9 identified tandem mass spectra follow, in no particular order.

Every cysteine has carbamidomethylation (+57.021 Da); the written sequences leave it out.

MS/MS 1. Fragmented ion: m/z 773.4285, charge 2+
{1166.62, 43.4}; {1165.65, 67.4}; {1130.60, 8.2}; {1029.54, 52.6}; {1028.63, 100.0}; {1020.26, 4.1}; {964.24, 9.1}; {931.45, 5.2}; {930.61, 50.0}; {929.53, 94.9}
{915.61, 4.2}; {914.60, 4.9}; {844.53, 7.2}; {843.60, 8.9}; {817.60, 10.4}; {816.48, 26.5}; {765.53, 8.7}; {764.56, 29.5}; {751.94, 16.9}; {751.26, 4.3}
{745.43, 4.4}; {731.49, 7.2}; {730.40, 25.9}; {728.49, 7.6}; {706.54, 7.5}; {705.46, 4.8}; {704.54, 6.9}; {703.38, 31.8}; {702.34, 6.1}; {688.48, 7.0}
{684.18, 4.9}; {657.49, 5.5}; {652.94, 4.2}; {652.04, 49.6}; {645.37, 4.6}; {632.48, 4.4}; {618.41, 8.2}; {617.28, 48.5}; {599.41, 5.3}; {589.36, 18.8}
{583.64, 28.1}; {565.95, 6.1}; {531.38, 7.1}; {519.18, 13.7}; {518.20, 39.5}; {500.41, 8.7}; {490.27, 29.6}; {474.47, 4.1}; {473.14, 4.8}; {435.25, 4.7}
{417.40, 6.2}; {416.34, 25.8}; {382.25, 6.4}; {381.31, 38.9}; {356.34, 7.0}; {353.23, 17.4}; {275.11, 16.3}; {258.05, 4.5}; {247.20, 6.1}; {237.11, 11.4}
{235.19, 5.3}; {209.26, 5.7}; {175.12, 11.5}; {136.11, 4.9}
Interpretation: SGVHHVLIATDVAAR
Confidence: 0.99
Mods: none
Elemental formula: C67H112N22O20
Matched intensity: 82%
Neutral mass: 1544.842 Da
Annotated peaks: 175.12 [y_1] | 416.34 [y_4] | 531.38 [y_5] | 632.48 [y_6] | 703.38 [y_7] | 816.48 [y_8] | 929.53 [y_9] | 1028.63 [y_10] | 1165.65 [y_11] | 583.64 [y_11++] | 652.04 [y_12++] | 381.31 [b_4] | 518.20 [b_5] | 617.28 [b_6] | 730.40 [b_7] | 843.60 [b_8] | 914.60 [b_9] | 1130.60 [b_11] | 599.41 [b_6-H2O] | 353.23 [a_4] | 490.27 [a_5] | 589.36 [a_6] | 764.56 [precursor-H2O++] | 382.25 [b_4 isotope] | 417.40 [y_4 isotope] | 519.18 [b_5 isotope] | 618.41 [b_6 isotope] | 704.54 [y_7 isotope] | 731.49 [b_7 isotope] | 817.60 [y_8 isotope] | 930.61 [y_9 isotope] | 1029.54 [y_10 isotope] | 1166.62 [y_11 isotope]

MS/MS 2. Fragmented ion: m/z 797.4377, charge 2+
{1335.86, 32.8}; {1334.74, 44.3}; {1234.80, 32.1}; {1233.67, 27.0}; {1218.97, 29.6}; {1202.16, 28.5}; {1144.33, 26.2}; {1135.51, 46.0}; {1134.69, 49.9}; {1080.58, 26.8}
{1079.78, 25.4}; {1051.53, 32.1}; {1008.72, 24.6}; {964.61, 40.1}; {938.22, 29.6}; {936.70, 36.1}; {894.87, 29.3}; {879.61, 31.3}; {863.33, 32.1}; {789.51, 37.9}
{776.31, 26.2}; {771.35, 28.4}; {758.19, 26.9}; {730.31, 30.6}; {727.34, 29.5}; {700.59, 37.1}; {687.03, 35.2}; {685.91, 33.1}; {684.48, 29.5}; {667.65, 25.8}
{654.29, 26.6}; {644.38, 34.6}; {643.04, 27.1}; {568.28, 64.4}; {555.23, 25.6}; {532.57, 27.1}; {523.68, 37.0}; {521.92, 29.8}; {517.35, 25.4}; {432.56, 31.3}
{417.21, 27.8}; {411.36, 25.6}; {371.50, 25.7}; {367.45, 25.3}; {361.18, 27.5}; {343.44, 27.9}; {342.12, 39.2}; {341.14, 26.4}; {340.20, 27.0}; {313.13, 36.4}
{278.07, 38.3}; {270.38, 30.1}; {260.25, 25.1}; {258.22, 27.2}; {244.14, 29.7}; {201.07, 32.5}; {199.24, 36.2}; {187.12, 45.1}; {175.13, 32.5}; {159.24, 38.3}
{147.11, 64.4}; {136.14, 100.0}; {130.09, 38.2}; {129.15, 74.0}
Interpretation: MREIAEAYLGVTIK
Confidence: 0.99
Mods: none
Elemental formula: C71H120N18O21S
Matched intensity: 28%
Neutral mass: 1592.861 Da
Annotated peaks: 147.11 [y_1] | 361.18 [y_3] | 517.35 [y_5] | 654.29 [y_12++] | 417.21 [b_3] | 730.31 [b_6] | 964.61 [b_8] | 1134.69 [b_10] | 1233.67 [b_11] | 1334.74 [b_12] | 129.15 [y_1-H2O] | 343.44 [y_3-H2O] | 260.25 [y_2 or a_2] | 136.14 [Imm-Y] | 1335.86 [b_12 isotope]

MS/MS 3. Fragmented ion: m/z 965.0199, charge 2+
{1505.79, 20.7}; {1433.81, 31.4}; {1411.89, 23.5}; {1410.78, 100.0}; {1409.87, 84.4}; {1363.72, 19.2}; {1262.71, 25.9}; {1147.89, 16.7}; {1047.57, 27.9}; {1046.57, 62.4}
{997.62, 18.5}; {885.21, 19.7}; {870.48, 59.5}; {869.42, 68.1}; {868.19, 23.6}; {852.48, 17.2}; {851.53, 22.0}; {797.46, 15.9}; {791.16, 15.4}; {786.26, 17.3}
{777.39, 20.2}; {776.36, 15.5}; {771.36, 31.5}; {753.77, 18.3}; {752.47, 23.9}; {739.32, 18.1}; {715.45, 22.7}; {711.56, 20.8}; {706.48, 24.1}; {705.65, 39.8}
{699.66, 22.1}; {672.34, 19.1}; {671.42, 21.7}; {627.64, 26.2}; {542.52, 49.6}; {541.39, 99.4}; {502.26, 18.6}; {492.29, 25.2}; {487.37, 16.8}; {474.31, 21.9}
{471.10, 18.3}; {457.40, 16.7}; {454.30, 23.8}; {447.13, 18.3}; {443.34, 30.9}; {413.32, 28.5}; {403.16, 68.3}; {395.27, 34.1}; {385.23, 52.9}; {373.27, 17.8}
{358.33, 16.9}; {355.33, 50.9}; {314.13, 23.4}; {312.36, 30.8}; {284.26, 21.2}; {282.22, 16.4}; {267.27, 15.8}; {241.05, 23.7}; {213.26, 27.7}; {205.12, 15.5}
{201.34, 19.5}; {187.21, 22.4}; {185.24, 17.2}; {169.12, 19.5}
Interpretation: EGFSVPTDVQSAAVPAIIK
Confidence: 0.90
Mods: none
Elemental formula: C87H141N21O28
Matched intensity: 31%
Neutral mass: 1928.025 Da
Annotated peaks: 373.27 [y_3] | 541.39 [y_5] | 711.56 [y_7] | 869.42 [y_9] | 997.62 [y_10] | 1409.87 [y_14] | 705.65 [y_14++] | 187.21 [b_2] | 355.33 [y_3-H2O] | 851.53 [y_9-H2O] | 169.12 [b_2-H2O] | 403.16 [b_4-H2O] | 502.26 [b_5-H2O] | 492.29 [a_5]

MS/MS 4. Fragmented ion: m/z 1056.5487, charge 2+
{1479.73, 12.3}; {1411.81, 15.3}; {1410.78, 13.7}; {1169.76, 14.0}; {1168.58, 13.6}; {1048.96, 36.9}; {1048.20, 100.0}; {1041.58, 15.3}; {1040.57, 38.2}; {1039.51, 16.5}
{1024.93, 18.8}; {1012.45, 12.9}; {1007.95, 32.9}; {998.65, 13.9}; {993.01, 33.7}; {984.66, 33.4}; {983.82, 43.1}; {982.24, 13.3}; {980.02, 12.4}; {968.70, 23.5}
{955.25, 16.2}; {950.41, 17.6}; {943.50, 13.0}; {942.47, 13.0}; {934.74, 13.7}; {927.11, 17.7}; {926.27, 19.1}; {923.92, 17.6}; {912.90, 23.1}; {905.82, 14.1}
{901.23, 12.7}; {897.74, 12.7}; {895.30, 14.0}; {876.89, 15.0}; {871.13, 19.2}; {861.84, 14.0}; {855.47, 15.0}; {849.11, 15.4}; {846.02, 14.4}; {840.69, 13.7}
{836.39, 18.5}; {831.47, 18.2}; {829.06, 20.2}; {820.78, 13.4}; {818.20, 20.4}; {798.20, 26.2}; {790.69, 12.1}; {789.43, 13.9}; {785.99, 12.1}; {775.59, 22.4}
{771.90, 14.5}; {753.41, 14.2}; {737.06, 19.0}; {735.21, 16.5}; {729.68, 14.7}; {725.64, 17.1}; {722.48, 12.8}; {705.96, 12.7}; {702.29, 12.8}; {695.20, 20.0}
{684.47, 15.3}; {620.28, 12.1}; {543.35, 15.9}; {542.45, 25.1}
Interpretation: VVRDENNNVKLECPAINK
Confidence: 0.90
Mods: only the fixed ones
Elemental formula: C88H150N28O30S
Matched intensity: 16%
Neutral mass: 2111.083 Da
Annotated peaks: 542.45 [y_5] | 702.29 [y_6] | 831.47 [y_7] | 1040.57 [b_9] | 1168.58 [b_10] | 1410.78 [b_12] | 983.82 [b_17++] | 684.47 [y_6-H2O] | 1041.58 [b_9 isotope]

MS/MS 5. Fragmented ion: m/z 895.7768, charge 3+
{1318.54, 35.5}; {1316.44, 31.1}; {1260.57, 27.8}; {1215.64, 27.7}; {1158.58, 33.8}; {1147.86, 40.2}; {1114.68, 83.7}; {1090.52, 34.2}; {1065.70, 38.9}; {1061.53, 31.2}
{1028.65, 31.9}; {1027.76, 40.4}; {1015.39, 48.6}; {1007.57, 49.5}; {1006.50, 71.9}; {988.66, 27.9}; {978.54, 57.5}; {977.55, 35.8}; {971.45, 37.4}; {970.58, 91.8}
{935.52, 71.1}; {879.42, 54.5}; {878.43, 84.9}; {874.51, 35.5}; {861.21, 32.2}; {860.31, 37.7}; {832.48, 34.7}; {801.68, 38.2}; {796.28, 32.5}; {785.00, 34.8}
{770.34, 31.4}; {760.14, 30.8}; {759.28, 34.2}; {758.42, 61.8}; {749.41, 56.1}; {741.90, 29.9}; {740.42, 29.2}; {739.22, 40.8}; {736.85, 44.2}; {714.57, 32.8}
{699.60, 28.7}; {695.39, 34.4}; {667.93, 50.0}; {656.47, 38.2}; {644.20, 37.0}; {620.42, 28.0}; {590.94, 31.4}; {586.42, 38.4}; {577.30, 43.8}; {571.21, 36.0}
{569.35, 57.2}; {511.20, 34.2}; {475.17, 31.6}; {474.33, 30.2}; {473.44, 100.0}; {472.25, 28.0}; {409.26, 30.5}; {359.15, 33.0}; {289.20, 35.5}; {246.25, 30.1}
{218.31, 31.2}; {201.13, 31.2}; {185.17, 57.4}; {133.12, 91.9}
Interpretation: NMITGAAQMDGGILVVSGPDGPMPQTK
Confidence: 0.90
Mods: none
Elemental formula: C113H189N31O38S3
Matched intensity: 25%
Neutral mass: 2684.309 Da
Annotated peaks: 473.44 [y_4] | 758.42 [y_7] | 970.58 [y_9] | 1027.76 [y_10] | 1114.68 [y_11] | 770.34 [y_15++] | 246.25 [b_2] | 1090.52 [b_11] | 1260.57 [b_13] | 218.31 [a_2] | 474.33 [y_4 isotope] | 759.28 [y_7 isotope] | 971.45 [y_9 isotope] | 1028.65 [y_10 isotope]

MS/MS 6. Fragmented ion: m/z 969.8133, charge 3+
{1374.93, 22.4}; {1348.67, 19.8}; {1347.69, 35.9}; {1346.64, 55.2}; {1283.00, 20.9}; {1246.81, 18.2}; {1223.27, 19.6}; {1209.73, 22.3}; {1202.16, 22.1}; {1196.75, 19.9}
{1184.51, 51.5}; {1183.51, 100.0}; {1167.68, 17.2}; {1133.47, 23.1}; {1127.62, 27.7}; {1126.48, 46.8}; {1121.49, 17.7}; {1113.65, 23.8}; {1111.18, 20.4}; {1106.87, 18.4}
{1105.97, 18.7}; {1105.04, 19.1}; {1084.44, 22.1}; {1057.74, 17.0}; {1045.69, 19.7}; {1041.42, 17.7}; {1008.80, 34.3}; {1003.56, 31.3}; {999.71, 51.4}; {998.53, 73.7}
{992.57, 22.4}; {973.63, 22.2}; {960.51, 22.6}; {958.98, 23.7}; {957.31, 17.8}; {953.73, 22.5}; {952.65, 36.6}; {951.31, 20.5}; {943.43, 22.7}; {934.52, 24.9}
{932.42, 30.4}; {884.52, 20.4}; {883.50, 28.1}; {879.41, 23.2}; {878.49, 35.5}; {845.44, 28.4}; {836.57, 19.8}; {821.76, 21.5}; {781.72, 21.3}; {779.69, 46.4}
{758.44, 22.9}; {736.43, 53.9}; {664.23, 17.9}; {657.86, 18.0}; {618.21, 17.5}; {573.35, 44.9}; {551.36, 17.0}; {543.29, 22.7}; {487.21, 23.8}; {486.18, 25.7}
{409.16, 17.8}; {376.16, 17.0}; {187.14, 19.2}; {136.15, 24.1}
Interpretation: TLSSTAQTTIEIDSLYGGADFYSPITR
Confidence: 0.99
Mods: none
Elemental formula: C128H199N31O46
Matched intensity: 48%
Neutral mass: 2906.418 Da
Annotated peaks: 486.18 [y_4] | 573.35 [y_5] | 736.43 [y_6] | 883.50 [y_7] | 998.53 [y_8] | 1126.48 [y_10] | 1183.51 [y_11] | 1346.64 [y_12] | 952.65 [y_17++] | 1008.80 [y_18++] | 1209.73 [y_22++] | 1133.47 [b_11] | 781.72 [b_15++] | 943.43 [y_17-H2O++] | 543.29 [b_6-H2O] | 187.14 [a_2] | 136.15 [Imm-Y] | 884.52 [y_7 isotope] | 999.71 [y_8 isotope] | 1127.62 [y_10 isotope] | 1184.51 [y_11 isotope] | 1347.69 [y_12 isotope]

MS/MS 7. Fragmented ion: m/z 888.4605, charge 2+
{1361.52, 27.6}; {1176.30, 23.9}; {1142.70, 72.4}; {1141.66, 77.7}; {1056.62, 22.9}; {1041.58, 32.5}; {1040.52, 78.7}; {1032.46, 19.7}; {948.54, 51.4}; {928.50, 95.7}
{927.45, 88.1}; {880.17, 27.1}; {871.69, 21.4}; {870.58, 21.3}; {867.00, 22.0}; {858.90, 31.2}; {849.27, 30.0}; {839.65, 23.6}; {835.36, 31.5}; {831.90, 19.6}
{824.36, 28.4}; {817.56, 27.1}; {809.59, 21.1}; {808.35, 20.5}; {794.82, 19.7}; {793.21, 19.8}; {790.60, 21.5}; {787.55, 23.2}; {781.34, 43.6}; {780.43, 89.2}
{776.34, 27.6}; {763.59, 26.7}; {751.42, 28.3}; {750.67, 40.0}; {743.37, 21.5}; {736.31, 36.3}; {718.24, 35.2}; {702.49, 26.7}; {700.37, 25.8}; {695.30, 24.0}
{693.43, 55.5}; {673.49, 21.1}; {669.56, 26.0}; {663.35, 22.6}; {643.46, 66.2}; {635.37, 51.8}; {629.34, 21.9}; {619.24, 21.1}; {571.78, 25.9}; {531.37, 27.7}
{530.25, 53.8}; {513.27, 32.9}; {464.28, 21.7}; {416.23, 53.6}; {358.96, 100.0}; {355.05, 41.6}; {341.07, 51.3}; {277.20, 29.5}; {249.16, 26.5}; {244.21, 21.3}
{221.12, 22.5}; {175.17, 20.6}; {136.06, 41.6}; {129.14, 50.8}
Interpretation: YLDDKTIFHLNPSGR
Confidence: 0.99
Mods: none
Elemental formula: C80H122N22O24
Matched intensity: 37%
Neutral mass: 1774.906 Da
Annotated peaks: 175.17 [y_1] | 416.23 [y_4] | 530.25 [y_5] | 643.46 [y_6] | 780.43 [y_7] | 927.45 [y_8] | 464.28 [y_8++] | 1040.52 [y_9] | 1141.66 [y_10] | 571.78 [y_10++] | 750.67 [y_13++] | 277.20 [b_2] | 736.31 [b_6] | 513.27 [y_5-NH3] | 249.16 [a_2] | 635.37 [b_5 or y_11++] | 781.34 [y_7 isotope] | 1041.58 [y_9 isotope]

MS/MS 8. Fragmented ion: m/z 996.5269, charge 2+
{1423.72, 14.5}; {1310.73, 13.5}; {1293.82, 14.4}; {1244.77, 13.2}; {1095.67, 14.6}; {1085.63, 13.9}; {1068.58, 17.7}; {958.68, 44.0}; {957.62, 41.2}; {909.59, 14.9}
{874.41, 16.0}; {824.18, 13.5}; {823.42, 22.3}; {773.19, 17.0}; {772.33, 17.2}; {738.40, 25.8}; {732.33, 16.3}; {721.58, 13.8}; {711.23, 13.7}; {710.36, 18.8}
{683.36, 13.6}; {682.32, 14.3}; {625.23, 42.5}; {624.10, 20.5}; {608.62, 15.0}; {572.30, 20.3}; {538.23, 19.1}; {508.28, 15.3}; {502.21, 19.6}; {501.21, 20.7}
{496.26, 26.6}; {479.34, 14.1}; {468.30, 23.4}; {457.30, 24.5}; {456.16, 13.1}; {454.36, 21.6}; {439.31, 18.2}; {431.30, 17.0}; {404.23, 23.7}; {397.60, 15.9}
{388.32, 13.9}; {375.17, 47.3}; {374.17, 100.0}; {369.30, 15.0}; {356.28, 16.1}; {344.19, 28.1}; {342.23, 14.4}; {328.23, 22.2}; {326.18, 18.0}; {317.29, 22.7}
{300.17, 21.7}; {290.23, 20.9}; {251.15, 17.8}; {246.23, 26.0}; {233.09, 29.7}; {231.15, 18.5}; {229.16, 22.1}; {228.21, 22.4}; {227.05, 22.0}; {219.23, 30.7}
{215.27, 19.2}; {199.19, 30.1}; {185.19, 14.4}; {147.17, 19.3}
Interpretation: ILTELLDELEIGDYEVK
Confidence: 0.99
Mods: none
Elemental formula: C90H146N18O32
Matched intensity: 20%
Neutral mass: 1991.039 Da
Annotated peaks: 147.17 [y_1] | 246.23 [y_2] | 538.23 [y_4] | 710.36 [y_6] | 823.42 [y_7] | 227.05 [b_2] | 328.23 [b_3] | 457.30 [b_4] | 228.21 [y_2-H2O] | 439.31 [b_4-H2O] | 909.59 [b_8-H2O] | 199.19 [a_2] | 300.17 [a_3]

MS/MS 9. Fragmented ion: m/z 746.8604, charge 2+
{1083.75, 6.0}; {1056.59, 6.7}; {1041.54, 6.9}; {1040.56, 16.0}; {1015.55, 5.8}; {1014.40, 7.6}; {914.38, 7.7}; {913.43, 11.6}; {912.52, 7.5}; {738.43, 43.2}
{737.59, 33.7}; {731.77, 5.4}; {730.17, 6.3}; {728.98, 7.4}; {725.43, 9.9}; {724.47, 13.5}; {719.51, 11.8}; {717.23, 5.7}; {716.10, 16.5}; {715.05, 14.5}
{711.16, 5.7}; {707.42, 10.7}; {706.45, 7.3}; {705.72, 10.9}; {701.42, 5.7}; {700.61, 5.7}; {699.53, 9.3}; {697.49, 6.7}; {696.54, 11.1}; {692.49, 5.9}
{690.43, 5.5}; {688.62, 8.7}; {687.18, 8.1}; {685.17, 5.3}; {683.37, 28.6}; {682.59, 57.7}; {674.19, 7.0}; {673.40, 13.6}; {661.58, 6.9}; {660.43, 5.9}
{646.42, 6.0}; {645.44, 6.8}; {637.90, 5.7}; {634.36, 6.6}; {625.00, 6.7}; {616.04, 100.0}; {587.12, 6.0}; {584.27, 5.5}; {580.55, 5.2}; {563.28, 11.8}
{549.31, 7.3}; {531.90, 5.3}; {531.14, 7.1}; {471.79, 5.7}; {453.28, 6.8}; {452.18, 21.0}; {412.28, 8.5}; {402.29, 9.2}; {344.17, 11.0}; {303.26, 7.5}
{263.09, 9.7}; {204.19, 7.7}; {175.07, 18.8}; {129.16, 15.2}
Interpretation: FDAQTGADREVQR
Confidence: 0.98
Mods: none
Elemental formula: C61H97N21O23
Matched intensity: 33%
Neutral mass: 1491.706 Da
Annotated peaks: 175.07 [y_1] | 303.26 [y_2] | 402.29 [y_3] | 531.14 [y_4] | 687.18 [y_5] | 580.55 [y_10++] | 616.04 [y_11++] | 263.09 [b_2] | 563.28 [b_5] | 912.52 [y_8-H2O] | 913.43 [y_8-NH3] | 673.40 [b_7-H2O or y_12++] | 737.59 [precursor-H2O++] | 914.38 [y_8-NH3 isotope]

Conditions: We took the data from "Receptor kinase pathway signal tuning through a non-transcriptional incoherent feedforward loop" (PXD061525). The sample originates from Arabidopsis thaliana. Proteins were subjected to digestion with trypsin. The mass spectrometer was Orbitrap Fusion. MS2 resolution: low (0.5 m/z tolerance).